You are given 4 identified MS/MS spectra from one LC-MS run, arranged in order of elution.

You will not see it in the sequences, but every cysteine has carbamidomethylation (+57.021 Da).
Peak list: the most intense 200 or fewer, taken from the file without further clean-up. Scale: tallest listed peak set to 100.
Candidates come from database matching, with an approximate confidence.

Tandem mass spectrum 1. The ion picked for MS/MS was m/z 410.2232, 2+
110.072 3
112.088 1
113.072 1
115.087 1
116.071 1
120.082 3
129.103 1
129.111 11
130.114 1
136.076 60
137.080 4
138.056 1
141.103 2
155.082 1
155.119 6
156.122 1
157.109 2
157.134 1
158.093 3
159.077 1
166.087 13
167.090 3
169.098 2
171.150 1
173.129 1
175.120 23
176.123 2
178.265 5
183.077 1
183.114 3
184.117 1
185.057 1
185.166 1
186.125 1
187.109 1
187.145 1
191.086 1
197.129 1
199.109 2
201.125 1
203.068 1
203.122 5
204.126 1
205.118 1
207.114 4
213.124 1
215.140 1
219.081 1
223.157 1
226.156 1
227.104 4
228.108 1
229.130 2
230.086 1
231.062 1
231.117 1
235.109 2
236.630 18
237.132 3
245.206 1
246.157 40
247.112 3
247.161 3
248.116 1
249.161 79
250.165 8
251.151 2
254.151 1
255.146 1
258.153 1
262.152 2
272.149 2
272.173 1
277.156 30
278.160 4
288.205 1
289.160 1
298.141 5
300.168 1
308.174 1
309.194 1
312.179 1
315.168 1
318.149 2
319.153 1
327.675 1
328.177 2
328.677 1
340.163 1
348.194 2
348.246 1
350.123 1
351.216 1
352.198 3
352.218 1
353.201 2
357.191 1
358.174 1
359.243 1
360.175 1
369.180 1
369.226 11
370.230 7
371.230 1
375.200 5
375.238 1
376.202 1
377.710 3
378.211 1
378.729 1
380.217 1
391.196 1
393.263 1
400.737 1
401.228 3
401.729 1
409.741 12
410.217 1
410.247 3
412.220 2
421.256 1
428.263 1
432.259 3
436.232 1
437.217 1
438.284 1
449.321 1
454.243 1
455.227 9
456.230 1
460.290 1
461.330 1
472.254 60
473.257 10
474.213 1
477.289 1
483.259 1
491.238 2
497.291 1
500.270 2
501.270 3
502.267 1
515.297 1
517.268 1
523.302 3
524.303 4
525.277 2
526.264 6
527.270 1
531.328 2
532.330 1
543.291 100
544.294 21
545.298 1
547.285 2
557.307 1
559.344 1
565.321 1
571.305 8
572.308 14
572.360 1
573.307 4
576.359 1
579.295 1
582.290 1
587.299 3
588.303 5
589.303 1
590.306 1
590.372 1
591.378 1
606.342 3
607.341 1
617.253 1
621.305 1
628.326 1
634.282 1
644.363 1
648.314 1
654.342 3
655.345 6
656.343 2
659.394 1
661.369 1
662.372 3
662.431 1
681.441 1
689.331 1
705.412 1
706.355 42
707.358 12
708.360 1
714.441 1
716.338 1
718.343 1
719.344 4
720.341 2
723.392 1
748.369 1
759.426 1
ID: LYAPEAR
Conf.: firm
Mods: none; Formula: C37H58N10O11; Share of listed intensity explained: 68%; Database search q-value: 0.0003; Precursor neutral mass: 818.432 Da
Explained peaks: 112.088 is imm(R-17); 136.076 is imm(Y); 137.080 is imm(Y) 13C; 141.103 is int AP-28; 157.109 is y1-18; 158.093 is y1-17; 169.098 is int AP; 175.120 is y1; 176.123 is y1 13C; 199.109 is int PE-28; 207.114 is int YA-28; 227.104 is int PE; 228.108 is int PE 13C; 229.130 is y2-17; 235.109 is int YA; 236.630 is y4^2+; 237.132 is y4^2+ 13C; 246.157 is y2; 247.161 is y2 13C; 249.161 is a2; 250.165 is a2 13C; 272.149 is y5^2+; 277.156 is b2; 278.160 is b2 13C; 298.141 is int APE; 348.194 is b3; 357.191 is y3-18; 358.174 is y3-17; 369.180 is int APEA; 375.200 is y3; 376.202 is y3 13C; 454.243 is y4-18; 455.227 is y4-17; 456.230 is y4-17 13C; 472.254 is y4; 473.257 is y4 13C; 525.277 is y5-18; 526.264 is y5-17; 527.270 is y5-17 13C; 543.291 is y5; 544.294 is y5 13C; 545.298 is y5 13C2; 689.331 is y6-17; 706.355 is y6; 707.358 is y6 13C; 708.360 is y6 13C2
Likely also present: VM[+15.9949]AMPPR (2+, m/z 409.21): 247.112 is b2; 272.173 is y2; 318.149 is b3; 369.226 is y3; 500.270 is y4; 571.305 is y5; 718.343 is y6

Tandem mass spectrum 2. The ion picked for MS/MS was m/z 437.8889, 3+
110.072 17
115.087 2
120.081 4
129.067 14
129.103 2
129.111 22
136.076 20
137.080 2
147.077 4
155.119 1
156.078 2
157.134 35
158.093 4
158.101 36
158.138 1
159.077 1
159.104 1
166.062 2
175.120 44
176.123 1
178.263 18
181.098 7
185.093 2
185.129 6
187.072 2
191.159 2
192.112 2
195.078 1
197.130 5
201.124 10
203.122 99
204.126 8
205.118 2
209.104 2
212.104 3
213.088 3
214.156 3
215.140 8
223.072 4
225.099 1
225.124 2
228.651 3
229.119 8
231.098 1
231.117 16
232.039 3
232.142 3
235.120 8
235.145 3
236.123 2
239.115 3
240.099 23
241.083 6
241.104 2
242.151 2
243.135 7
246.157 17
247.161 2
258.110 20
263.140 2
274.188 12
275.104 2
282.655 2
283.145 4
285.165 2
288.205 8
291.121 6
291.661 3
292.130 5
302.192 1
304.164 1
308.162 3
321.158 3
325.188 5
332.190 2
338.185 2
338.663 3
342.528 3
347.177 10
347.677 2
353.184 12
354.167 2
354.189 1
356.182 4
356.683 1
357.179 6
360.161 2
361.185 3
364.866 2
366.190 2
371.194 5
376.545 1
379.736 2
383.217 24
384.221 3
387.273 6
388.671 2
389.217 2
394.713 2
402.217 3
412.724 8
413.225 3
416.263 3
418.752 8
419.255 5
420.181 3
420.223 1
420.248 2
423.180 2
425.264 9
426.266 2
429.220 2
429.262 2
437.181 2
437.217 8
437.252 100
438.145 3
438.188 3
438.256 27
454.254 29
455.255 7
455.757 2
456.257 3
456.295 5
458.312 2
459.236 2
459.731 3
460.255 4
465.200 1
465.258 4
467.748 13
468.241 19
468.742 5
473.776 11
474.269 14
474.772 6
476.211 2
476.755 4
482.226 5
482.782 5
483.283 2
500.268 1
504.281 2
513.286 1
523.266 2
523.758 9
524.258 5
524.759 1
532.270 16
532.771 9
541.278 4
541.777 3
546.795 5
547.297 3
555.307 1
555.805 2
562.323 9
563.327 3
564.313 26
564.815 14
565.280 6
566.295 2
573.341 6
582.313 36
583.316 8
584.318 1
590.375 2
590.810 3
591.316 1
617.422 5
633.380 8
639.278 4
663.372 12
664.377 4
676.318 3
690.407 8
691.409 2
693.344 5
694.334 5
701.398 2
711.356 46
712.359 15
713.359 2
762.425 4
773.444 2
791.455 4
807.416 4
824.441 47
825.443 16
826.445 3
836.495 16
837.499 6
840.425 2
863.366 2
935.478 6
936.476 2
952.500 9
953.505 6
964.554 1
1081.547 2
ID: MVEQLEQAHAR
Conf.: firm
Mods: none; Formula: C54H90N18O18S; Share of listed intensity explained: 49%; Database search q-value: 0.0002; Precursor neutral mass: 1310.645 Da
Explained peaks: 110.072 is imm(H); 158.093 is y1-17; 175.120 is y1; 176.123 is y1 13C; 192.112 is y3^2+; 201.124 is int VE-28; 203.122 is a2; 204.126 is a2 13C; 209.104 is int AH; 214.156 is int QL-28; 215.140 is int LE-28; 225.124 is int LE-18; 229.119 is int VE; 231.117 is b2; 240.099 is int EQ-18; 241.104 is int EQ-18 13C; 242.151 is int QL; 243.135 is int LE; 246.157 is y2; 247.161 is y2 13C; 258.110 is int EQ; 283.145 is y5-17^2+; 291.661 is y5^2+; 347.177 is y6-18^2+; 347.677 is y6-18^2+ 13C; 353.184 is int EQL-18; 354.189 is int EQL-18 13C; 356.182 is y6^2+; 356.683 is y6^2+ 13C; 357.179 is int VEQ; 360.161 is b3; 361.185 is y9^3+; 366.190 is y3-17; 371.194 is int EQL; 383.217 is y3; 384.221 is y3 13C; 412.724 is y7^2+; 413.225 is y7^2+ 13C; 454.254 is y4; 455.255 is y4 13C; 456.257 is y4 13C2; 467.748 is y8-18^2+; 468.241 is y8-17^2+; 468.742 is y8-17^2+ 13C; 476.755 is y8^2+; 532.270 is y9-18^2+; 532.771 is y9-18^2+ 13C; 541.278 is y9^2+; 541.777 is y9^2+ 13C; 582.313 is y5; 583.316 is y5 13C; 584.318 is y5 13C2; 590.810 is y10^2+; 591.316 is y10^2+ 13C; 693.344 is y6-18; 694.334 is y6-17; 711.356 is y6; 712.359 is y6 13C; 713.359 is y6 13C2; 807.416 is y7-17; 824.441 is y7; 825.443 is y7 13C; 826.445 is y7 13C2; 935.478 is y8-17; 936.476 is y8-17 13C; 952.500 is y8; 953.505 is y8 13C; 1081.547 is y9

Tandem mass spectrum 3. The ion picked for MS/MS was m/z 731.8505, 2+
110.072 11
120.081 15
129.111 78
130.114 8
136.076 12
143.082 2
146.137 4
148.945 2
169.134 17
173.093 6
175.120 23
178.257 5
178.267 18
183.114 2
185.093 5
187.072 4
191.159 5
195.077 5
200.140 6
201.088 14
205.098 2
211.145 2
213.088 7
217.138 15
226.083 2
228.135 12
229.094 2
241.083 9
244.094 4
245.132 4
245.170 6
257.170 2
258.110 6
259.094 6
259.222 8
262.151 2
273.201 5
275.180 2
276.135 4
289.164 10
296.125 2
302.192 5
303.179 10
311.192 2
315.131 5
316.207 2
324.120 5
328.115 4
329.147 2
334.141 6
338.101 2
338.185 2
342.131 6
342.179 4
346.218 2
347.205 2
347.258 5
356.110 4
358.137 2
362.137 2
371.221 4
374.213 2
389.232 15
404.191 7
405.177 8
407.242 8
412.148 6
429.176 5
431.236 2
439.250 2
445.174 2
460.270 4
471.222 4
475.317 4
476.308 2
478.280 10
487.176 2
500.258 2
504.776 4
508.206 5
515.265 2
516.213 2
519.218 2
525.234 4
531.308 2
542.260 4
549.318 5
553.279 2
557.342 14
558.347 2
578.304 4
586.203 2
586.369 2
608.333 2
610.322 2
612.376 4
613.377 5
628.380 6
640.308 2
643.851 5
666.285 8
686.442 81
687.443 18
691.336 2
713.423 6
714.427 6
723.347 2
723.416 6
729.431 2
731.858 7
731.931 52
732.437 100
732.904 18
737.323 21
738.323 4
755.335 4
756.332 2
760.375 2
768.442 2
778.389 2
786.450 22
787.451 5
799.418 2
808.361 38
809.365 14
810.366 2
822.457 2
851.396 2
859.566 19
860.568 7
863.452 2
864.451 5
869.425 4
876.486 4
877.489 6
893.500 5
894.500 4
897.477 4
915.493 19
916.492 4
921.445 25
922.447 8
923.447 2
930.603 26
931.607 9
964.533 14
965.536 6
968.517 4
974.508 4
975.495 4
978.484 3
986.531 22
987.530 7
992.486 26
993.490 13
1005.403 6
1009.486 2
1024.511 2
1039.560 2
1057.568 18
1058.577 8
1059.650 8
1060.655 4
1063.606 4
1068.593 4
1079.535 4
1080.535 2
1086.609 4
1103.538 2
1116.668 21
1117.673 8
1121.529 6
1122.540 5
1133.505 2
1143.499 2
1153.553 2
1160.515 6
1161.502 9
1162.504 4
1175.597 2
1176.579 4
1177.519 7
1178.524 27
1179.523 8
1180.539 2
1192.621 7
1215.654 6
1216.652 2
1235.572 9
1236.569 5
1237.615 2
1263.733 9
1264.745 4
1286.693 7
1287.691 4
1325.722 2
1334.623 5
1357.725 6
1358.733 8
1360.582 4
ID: LNNEAIAAFDDNR
Conf.: firm
Mods: none; Formula: C61H95N19O23; Share of listed intensity explained: 20%; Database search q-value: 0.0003; Precursor neutral mass: 1461.686 Da
Explained peaks: 120.081 is imm(F); 175.120 is y1; 200.140 is a2; 228.135 is b2; 289.164 is y2; 315.131 is int NEA; 334.141 is int AFD; 342.179 is b3; 358.137 is int NNE; 404.191 is y3; 405.177 is int AAFD; 429.176 is int NNEA; 471.222 is b4; 519.218 is y4; 525.234 is b5-17; 542.260 is b5; 666.285 is y5; 723.347 is p-17^2+; 731.858 is p^2+; 737.323 is y6; 738.323 is y6 13C; 808.361 is y7; 809.365 is y7 13C; 810.366 is y7 13C2; 921.445 is y8; 922.447 is y8 13C; 923.447 is y8 13C2; 992.486 is y9; 993.490 is y9 13C; 1121.529 is y10; 1122.540 is y10 13C; 1235.572 is y11; 1236.569 is y11 13C

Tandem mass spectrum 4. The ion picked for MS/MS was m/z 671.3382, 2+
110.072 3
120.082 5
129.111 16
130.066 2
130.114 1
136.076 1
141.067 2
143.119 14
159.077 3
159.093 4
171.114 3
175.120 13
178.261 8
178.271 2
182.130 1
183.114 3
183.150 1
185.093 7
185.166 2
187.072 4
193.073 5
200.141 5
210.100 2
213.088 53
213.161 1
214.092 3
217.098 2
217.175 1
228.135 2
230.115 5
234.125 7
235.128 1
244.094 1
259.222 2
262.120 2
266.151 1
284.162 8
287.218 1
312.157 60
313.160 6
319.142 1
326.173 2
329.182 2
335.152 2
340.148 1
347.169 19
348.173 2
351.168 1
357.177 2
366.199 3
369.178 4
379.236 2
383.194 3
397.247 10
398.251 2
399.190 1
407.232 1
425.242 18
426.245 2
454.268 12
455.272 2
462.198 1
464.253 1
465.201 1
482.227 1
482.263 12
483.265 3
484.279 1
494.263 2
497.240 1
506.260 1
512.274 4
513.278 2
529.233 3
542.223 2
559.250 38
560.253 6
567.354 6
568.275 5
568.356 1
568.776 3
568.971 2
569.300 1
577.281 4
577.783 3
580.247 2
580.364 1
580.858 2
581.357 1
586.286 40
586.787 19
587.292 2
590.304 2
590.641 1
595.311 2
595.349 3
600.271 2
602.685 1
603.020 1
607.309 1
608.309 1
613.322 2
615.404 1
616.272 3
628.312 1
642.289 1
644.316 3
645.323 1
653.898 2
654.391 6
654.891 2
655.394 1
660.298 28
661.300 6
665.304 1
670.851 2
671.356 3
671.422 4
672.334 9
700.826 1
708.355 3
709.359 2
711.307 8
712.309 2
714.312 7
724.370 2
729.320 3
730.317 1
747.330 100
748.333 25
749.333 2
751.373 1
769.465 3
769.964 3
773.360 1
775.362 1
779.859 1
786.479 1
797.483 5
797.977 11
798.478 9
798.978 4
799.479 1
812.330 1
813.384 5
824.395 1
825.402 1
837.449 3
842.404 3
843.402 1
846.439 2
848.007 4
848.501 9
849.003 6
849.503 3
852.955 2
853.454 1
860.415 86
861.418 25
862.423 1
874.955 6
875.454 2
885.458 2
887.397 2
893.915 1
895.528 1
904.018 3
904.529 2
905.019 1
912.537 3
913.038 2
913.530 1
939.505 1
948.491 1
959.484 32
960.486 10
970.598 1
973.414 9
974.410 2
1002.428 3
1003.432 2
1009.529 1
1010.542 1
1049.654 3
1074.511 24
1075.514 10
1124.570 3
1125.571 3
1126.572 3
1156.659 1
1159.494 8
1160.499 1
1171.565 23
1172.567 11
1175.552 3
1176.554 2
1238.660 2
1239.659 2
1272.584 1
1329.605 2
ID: GLPDVLSTPDGDR
Conf.: firm
Mods: none; Formula: C56H92N16O22; Share of listed intensity explained: 65%; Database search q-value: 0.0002; Precursor neutral mass: 1340.662 Da
Explained peaks: 143.119 is a2; 171.114 is b2; 175.120 is y1; 185.093 is int PD-28; 185.166 is int VL-28; 213.088 is int PD; 213.161 is int VL; 214.092 is int PD 13C; 312.157 is int PDV; 313.160 is int PDV 13C; 326.173 is int LPD; 347.169 is y3; 348.173 is y3 13C; 383.194 is b4; 425.242 is int LPDV; 426.245 is int LPDV 13C; 454.268 is a5; 455.272 is a5 13C; 462.198 is y4; 464.253 is b5-18; 482.263 is b5; 483.265 is b5 13C; 512.274 is int PDVLS; 513.278 is int PDVLS 13C; 542.223 is y5-17; 559.250 is y5; 560.253 is y5 13C; 567.354 is a6; 568.356 is a6 13C; 577.281 is y11-18^2+; 577.783 is y11-18^2+ 13C; 586.286 is y11^2+; 586.787 is y11^2+ 13C; 587.292 is y11^2+ 13C2; 595.349 is b6; 613.322 is int PDVLST; 642.289 is y6-18; 660.298 is y6; 661.300 is y6 13C; 729.320 is y7-18; 730.317 is y7-18 13C; 747.330 is y7; 748.333 is y7 13C; 749.333 is y7 13C2; 842.404 is y8-18; 843.402 is y8-18 13C; 860.415 is y8; 861.418 is y8 13C; 862.423 is y8 13C2; 959.484 is y9; 960.486 is y9 13C; 1074.511 is y10; 1075.514 is y10 13C; 1171.565 is y11; 1172.567 is y11 13C

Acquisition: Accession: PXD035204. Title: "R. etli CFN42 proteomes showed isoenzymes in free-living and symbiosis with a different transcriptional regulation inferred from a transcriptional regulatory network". In terms of species, the sample is from Rhizobium etli CFN 42. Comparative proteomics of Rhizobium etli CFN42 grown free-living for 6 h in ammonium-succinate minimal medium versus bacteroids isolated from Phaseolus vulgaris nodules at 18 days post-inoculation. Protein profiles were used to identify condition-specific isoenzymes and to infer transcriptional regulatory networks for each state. The protein sample was treated with trypsin for digestion. MS/MS on LTQ, fragmentation by HCD.